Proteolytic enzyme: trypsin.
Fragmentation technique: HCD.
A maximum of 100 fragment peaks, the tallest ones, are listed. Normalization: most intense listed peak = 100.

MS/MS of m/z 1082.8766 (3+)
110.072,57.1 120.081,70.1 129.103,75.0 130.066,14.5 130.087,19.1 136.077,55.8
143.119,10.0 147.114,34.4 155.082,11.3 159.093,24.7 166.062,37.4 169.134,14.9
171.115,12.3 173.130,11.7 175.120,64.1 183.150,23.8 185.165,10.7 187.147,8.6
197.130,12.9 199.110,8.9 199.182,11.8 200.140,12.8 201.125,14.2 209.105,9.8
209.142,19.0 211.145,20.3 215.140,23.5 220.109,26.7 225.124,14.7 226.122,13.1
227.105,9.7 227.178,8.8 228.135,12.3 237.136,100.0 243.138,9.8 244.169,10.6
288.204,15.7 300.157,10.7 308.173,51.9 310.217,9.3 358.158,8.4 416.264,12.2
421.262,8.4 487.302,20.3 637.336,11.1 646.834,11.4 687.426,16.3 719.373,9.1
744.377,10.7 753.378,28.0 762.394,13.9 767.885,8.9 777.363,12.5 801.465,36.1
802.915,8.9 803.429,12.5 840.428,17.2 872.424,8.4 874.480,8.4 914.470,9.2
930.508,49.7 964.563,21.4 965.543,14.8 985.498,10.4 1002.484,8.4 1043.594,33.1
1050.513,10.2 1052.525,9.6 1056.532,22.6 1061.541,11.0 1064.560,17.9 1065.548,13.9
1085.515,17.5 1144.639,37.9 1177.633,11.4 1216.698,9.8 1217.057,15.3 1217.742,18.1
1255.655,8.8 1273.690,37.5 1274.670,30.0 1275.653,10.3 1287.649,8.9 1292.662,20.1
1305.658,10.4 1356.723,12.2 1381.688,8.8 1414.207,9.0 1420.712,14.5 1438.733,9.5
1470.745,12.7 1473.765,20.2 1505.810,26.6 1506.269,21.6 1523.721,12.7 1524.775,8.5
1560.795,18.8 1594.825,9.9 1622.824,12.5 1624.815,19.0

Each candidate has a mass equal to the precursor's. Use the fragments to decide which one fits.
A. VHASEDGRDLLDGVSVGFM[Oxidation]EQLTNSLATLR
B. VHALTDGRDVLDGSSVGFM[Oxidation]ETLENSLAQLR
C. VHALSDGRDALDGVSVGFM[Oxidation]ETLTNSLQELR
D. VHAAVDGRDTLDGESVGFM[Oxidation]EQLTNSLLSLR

(B)
Totals of matched b and y ions: 4 for A, 23 for B, 6 for C and 8 for D.

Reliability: almost certain, 99%
Explained peaks: 110.072 [imm. H], 120.081 [imm. F], 173.130 [int SL-CO], 175.120 [y1], 187.147 [int LT-CO], 197.130 [int LT-H2O], 201.125 [int SL], 209.105 [int HA], 209.142 [a2], 215.140 [int LT], 237.136 [b2], 288.204 [y2], 308.173 [b3], 416.264 [y3], 421.262 [b4], 487.302 [y4], 637.336 [b6], 646.834 [b12++], 687.426 [y6], 753.378 [b15-H2O++], 762.394 [b15++], 801.465 [y7], 802.915 [b16-H2O++], 840.428 [b17++], 930.508 [y8], 1043.594 [y9], 1061.541 [precursor-CH4SO+++], 1064.560 [b10], 1144.639 [y10], 1177.633 [b11], 1255.655 [y11-H2O], 1273.690 [y11], 1274.670 [b12-H2O], 1275.653 [b12-NH3], 1292.662 [b12], 1305.658 [y24++], 1356.723 [y12-CH4SO], 1420.712 [y12], 1594.825 [a16], 1622.824 [b16], 1624.815 [y14]